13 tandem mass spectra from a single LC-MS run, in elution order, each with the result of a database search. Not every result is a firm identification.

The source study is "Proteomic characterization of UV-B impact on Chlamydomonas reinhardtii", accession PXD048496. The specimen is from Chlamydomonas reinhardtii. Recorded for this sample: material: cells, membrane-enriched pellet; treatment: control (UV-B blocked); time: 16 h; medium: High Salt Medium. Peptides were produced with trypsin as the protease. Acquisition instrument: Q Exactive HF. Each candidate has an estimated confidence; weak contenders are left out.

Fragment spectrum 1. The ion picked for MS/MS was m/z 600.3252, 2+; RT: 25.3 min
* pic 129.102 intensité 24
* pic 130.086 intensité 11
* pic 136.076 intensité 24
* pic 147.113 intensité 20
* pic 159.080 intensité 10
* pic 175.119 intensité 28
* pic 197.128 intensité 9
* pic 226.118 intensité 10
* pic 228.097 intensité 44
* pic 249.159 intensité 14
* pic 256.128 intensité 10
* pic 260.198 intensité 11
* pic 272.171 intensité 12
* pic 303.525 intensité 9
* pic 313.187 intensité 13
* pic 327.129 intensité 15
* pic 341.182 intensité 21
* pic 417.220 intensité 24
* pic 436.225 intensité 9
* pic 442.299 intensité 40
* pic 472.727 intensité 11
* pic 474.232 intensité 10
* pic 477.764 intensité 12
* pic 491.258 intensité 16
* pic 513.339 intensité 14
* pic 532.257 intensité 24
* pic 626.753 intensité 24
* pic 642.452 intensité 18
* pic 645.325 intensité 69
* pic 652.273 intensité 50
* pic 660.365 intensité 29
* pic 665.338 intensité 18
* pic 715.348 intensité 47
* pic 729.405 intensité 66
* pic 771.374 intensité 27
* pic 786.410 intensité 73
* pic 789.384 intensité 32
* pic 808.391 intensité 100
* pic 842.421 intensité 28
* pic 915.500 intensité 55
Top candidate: (fo)-AQLAQM(ox)APVVK
Match probability: 85%
Monoisotopic mass: 1198.6380 Da | From protein: GPR1/FUN34/yaaH family protein (CHLRE_17g702900v5, A0A2K3CP17) | Organism: Chlamydomonas reinhardtii
Peak labels: 129.102 (y1-H2O); 130.086 (y1-NH3); 147.113 (y1); 228.097 (b2); 313.187 (a3); 341.182 (b3); 442.299 (y4); 513.339 (y5)

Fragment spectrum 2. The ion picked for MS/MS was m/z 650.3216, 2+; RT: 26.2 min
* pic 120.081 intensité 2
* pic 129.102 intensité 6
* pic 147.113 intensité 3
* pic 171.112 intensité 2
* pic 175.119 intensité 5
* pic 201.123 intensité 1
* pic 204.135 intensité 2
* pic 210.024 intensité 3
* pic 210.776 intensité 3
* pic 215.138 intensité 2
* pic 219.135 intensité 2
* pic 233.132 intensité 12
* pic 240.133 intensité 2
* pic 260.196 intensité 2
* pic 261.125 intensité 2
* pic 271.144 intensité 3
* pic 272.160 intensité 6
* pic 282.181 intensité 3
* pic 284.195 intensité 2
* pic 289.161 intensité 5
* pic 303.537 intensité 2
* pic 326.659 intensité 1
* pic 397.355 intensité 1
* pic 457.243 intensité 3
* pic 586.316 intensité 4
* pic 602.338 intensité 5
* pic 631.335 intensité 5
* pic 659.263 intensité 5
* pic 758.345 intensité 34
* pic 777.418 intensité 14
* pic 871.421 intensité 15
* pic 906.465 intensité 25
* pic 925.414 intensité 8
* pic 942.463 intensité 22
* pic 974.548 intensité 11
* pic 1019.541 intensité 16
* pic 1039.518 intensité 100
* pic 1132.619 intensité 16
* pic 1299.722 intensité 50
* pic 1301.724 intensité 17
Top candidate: M(ox)LPAIVD(-h2o)ASDNR
Match probability: 40%
Competing matches: M(ox)LPAIVDASD(-h2o)NR 35%; M(ox)LPAIVDAS(-h2o)DNR 10%
From protein: F-ATPase protein 6 (ATP6, Q8H2C1) | Organism: Chlamydomonas reinhardtii
Peak labels (first sequence): 175.119 (y1); 233.132 (a2); 261.125 (b2); 282.181 (internal LPA); 284.195 (internal AIV); 289.161 (y2); 659.263 (y6); 758.345 (y7); 871.421 (y8); 942.463 (y9); 1039.518 (y10)

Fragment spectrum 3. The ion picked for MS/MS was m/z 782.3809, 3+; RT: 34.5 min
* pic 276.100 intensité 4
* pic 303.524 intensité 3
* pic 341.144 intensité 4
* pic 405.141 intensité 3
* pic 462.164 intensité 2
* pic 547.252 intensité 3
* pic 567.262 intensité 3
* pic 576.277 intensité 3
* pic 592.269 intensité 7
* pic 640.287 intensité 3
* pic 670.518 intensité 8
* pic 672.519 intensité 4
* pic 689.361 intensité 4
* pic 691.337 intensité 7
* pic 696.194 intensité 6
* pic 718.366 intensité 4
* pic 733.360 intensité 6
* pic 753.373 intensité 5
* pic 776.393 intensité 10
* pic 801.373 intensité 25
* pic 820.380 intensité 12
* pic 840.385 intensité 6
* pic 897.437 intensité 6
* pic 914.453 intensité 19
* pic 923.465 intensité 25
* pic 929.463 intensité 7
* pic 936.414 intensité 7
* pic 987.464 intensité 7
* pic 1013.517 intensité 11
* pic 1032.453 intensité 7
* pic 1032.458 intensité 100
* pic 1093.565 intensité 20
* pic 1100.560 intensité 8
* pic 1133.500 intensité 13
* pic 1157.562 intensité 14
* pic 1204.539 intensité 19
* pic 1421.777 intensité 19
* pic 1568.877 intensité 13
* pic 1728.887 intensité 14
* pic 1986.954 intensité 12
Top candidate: NN(deam)KGSVEAIVQATPDEVSSENR
Match probability: 60%
Competing matches: N(deam)NKGSVEAIVQATPDEVSSENR 25%
From protein: Chlorophyll a-b binding protein CP29 (Lhcb4, Q93WD2) | Organism: Chlamydomonas reinhardtii
Peak labels (first sequence): 341.144 (b3-NH3); 567.262 (y10^2+); 592.269 (y5); 691.337 (y6); 801.373 (b8); 820.380 (y7); 897.437 (b9-NH3); 914.453 (b9); 1013.517 (b10); 1032.458 (y9); 1133.500 (y10); 1204.539 (y11)

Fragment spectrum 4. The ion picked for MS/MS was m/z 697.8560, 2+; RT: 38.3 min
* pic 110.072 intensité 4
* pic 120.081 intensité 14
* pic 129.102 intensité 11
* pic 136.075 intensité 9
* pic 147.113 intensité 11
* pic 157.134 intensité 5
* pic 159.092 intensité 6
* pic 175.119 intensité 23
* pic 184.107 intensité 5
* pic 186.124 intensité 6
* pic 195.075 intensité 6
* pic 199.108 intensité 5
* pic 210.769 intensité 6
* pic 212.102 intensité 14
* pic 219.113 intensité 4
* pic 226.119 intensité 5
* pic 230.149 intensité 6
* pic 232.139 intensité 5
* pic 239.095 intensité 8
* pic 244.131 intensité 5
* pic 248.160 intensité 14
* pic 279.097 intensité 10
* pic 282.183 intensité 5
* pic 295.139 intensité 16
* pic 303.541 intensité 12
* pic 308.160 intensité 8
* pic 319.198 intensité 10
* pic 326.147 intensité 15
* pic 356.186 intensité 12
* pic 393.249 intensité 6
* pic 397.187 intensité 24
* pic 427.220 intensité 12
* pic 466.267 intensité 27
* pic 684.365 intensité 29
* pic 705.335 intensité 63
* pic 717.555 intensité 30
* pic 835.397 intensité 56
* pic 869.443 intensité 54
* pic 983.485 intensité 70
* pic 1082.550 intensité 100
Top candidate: NPTVNNAFAFATK
Match probability: 99%
Monoisotopic mass: 1393.6990 Da
Peak labels: 120.081 (imm F); 129.102 (y1-H2O); 147.113 (y1); 184.107 (a2); 195.075 (b2-NH3); 199.108 (internal PT); 212.102 (b2); 219.113 (internal AF); 230.149 (y2-H2O); 248.160 (y2); 295.139 (b3-H2O); 319.198 (y3); 466.267 (y4); 684.365 (y6); 869.443 (y8); 983.485 (y9); 1082.550 (y10)

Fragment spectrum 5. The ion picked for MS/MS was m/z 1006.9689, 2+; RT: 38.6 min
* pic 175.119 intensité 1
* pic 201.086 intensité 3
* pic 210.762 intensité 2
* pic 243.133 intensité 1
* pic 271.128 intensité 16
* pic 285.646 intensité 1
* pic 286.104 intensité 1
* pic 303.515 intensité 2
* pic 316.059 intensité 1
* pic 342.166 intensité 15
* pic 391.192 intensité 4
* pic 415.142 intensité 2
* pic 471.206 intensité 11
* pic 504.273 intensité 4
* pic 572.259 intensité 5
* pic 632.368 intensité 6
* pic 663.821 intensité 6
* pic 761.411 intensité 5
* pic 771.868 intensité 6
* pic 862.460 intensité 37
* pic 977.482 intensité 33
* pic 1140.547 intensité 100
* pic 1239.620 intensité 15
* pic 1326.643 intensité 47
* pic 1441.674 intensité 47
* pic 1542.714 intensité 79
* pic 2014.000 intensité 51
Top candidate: (fo)-ELAETDSVYDTEKLSER
Match probability: 85%
Monoisotopic mass: 2011.9222 Da
Peak labels: 175.119 (y1); 201.086 (internal AE); 243.133 (a2); 271.128 (b2); 342.166 (b3); 391.192 (y3); 471.206 (b4); 504.273 (y4); 572.259 (b5); 632.368 (y5); 663.821 (y11^2+); 761.411 (y6); 771.868 (y13^2+); 862.460 (y7); 977.482 (y8); 1140.547 (y9); 1239.620 (y10); 1326.643 (y11); 1441.674 (y12); 1542.714 (y13)

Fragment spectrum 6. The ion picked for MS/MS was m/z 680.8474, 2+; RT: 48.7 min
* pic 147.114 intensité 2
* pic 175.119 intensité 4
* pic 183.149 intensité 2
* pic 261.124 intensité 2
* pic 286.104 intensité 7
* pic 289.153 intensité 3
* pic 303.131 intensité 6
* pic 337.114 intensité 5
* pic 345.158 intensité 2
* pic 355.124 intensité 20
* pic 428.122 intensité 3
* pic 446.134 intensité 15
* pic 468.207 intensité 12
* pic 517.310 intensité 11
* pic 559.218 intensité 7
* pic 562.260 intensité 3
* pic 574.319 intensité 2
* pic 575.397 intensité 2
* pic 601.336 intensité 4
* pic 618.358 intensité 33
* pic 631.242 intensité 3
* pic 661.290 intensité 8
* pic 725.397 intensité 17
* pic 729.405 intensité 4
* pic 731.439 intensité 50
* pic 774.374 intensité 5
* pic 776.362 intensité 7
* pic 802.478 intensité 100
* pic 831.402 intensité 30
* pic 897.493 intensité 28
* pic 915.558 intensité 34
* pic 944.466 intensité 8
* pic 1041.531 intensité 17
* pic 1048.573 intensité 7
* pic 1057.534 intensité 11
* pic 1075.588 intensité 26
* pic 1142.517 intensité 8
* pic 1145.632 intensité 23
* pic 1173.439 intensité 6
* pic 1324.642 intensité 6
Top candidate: (fo)-EQC(cam)LALTTQLR
Match probability: 90%
Monoisotopic mass: 1359.6817 Da | From protein: Photosystem I reaction center subunit II, chloroplastic (psaD, Q39615) | Organism: Chlamydomonas reinhardtii
Peak labels: 175.119 (y1); 286.104 (b2); 345.158 (internal C(cam)LA); 428.122 (b3-H2O); 446.134 (b3); 517.310 (y4); 559.218 (b4); 601.336 (y5-NH3); 618.358 (y5); 731.439 (y6); 802.478 (y7); 915.558 (y8); 1075.588 (y9)

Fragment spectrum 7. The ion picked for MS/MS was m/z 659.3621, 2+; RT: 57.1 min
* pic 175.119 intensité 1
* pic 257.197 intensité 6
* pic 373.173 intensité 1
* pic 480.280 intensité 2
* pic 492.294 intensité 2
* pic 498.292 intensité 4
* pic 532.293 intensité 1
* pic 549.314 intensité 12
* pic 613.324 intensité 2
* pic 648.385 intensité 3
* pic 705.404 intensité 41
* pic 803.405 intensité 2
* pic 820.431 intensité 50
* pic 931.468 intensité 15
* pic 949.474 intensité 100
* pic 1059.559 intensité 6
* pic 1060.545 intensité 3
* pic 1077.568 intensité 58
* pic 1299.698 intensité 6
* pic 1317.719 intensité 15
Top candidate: (fo)-IVKEDGVGGLFR
Match probability: 85%
Monoisotopic mass: 1316.7089 Da | From protein: Mitochondrial substrate carrier protein (CHLRE_16g672650v5, A0A2K3CVN0) | Organism: Chlamydomonas reinhardtii
Peak labels: 175.119 (y1); 373.173 (internal KED); 480.280 (b4-H2O); 492.294 (y4); 498.292 (b4); 532.293 (y5-NH3); 549.314 (y5); 613.324 (b5); 648.385 (y6); 705.404 (y7); 803.405 (y8-NH3); 820.431 (y8); 931.468 (y9-H2O); 949.474 (y9); 1059.559 (y10-H2O); 1060.545 (y10-NH3); 1077.568 (y10); 1317.719 (prec)

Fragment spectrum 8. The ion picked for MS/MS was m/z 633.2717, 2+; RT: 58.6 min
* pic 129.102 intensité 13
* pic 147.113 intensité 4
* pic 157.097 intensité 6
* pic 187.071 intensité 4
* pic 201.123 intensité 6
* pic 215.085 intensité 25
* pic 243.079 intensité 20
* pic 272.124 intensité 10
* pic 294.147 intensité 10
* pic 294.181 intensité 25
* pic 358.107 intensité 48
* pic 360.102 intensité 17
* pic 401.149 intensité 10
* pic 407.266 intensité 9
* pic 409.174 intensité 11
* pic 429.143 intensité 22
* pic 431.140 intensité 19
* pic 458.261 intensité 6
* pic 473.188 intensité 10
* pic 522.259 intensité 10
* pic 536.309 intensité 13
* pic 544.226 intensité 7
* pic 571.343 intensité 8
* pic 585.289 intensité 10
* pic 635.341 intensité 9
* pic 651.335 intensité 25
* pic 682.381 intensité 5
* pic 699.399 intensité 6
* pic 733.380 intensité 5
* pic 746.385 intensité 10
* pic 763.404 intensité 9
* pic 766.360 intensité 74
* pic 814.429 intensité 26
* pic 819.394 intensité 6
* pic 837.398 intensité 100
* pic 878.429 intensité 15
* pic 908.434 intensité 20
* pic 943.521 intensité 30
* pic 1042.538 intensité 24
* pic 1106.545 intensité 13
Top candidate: C(pyrocam)VDAADDEIFK
Match probability: 75%
Peak labels: 129.102 (y1-H2O); 147.113 (y1); 187.071 (internal DA); 215.085 (a2); 243.079 (b2); 294.181 (y2); 358.107 (b3); 360.102 (internal DDE); 401.149 (a4); 407.266 (y3); 429.143 (b4); 431.140 (internal ADDE); 473.188 (internal DDEI); 536.309 (y4); 651.335 (y5); 766.360 (y6); 819.394 (y7-H2O); 837.398 (y7); 908.434 (y8)

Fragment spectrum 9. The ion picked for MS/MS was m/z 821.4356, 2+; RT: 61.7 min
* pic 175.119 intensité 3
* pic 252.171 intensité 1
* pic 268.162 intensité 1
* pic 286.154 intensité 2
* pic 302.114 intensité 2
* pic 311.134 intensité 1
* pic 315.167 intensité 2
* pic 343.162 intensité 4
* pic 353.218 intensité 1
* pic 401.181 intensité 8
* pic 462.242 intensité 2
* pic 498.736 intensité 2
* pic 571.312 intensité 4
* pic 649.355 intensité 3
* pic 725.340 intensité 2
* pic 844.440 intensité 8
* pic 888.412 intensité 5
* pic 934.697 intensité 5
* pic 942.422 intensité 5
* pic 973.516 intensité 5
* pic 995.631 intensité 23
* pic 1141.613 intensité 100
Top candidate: VWDVPAGQC(cam)LQVLR as its M+1 isotope
Match probability: 85%
Monoisotopic mass: 1639.8504 Da | From protein: Small-subunit processome Utp21 domain-containing protein (CHLRE_10g466250v5, A0A2K3DCA0) | Organism: Chlamydomonas reinhardtii
Peak labels: 175.119 (y1); 268.162 (internal VPA); 286.154 (b2); 302.114 (internal WD); 401.181 (b3); 571.312 (y10^2+); 973.516 (y8); 1141.613 (y10)

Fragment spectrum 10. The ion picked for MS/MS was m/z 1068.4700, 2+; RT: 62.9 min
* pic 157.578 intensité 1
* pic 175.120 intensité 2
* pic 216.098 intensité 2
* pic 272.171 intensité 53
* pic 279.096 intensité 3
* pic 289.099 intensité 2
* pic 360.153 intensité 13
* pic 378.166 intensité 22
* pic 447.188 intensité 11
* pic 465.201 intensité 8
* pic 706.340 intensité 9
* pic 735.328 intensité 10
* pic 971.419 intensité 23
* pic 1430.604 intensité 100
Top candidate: (fo)-YSVSQIGTAETGFYC(cam)GDPR
Match probability: 40%
Peak labels: 175.120 (y1); 216.098 (internal SQ); 272.171 (y2); 279.096 (b2); 360.153 (b3-H2O); 378.166 (b3); 447.188 (b4-H2O); 465.201 (b4); 706.340 (b6); 971.419 (y8); 1430.604 (y13)

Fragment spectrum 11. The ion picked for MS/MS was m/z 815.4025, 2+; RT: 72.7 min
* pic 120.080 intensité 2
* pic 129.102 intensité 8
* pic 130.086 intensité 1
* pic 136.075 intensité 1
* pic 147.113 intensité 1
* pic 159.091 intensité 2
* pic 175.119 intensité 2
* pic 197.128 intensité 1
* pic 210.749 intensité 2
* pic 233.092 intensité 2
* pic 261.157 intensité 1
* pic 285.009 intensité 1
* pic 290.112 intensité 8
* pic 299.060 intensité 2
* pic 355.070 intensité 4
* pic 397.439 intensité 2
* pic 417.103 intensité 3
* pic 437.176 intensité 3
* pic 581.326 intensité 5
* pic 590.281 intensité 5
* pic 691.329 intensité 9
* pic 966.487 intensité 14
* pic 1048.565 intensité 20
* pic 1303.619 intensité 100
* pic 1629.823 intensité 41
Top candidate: (fo)-GFGFINFKDAESAAK
Match probability: 40%
Peak labels: 120.080 (imm F); 129.102 (y1-H2O); 130.086 (y1-NH3); 147.113 (y1); 233.092 (b2); 290.112 (b3); 437.176 (b4); 691.329 (y7); 966.487 (y9)

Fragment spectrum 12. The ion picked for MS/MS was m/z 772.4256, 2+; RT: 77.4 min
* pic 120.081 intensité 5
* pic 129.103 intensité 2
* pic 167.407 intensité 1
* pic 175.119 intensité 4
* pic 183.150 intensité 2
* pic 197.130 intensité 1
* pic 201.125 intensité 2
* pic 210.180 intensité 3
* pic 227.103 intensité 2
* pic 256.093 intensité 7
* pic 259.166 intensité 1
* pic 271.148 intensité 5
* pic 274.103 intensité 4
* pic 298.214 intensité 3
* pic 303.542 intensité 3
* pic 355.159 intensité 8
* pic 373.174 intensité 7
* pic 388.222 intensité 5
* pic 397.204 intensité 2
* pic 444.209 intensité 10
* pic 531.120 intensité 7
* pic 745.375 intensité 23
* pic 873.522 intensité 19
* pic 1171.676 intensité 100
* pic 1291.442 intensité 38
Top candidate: (fo)-ASSVAQVLNTLKER
Match probability: 35%
Peak labels: 175.119 (y1); 256.093 (b3-H2O); 274.103 (b3); 355.159 (b4-H2O); 373.174 (b4); 444.209 (b5); 873.522 (y7); 1171.676 (y10)

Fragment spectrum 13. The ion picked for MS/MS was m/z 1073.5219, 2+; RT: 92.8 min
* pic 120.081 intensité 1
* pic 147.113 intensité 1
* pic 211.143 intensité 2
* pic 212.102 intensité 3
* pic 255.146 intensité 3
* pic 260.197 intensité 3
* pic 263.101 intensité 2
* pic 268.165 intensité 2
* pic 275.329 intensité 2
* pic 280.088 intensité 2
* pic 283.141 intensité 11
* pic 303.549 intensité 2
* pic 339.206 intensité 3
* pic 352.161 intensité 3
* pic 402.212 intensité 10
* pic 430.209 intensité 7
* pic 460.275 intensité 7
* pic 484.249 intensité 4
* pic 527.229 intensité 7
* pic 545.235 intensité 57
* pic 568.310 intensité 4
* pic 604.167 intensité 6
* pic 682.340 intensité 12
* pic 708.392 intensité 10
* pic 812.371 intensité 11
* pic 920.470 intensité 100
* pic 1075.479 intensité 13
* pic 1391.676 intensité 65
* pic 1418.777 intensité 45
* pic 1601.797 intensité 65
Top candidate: PGGAFDPLGLADDPDTFAELK
Match probability: 99%
Monoisotopic mass: 2145.0266 Da
Peak labels: 120.081 (imm F); 147.113 (y1); 211.143 (internal PL); 212.102 (b3); 255.146 (a4); 260.197 (y2); 263.101 (internal FD); 268.165 (internal PLG); 283.141 (b4); 402.212 (a5); 430.209 (b5); 460.275 (y4); 527.229 (b6-H2O); 545.235 (b6); 708.392 (y6); 920.470 (y8); 1391.676 (y13); 1601.797 (y15)